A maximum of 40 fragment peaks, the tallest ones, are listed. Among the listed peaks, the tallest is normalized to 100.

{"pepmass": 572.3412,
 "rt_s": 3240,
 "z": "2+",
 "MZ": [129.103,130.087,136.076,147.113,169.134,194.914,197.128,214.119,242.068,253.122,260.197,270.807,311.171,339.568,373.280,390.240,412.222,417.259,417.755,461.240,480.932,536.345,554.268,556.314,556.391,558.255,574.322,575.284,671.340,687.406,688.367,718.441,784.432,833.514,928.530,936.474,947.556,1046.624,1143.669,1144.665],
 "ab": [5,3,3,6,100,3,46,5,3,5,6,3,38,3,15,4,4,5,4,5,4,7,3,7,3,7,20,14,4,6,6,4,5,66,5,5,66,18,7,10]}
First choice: PVNPSLYLIK [confident]
Formula: C55H90N12O14; Intensity explained: 80%; Bonds covered: 7 of 9
Fragment matches:
ion	m/z
y1-H2O	129.103
y1-NH3	130.087
imm(Y)	136.076
y1	147.113
a2	169.134
b2	197.128
int(VN)	214.119
y2	260.197
b3	311.171
y3	373.280
int(LYL)	390.240
int(NPSL)	412.222
y7²⁺	417.259
int(PSLY)	461.240
y4	536.345
int(PSLYL)	574.322
int(PSLYLI)	687.406
y7	833.514
y8	947.556
y9	1046.624

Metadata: The sample derives from Homo sapiens. The fragments were produced by HCD.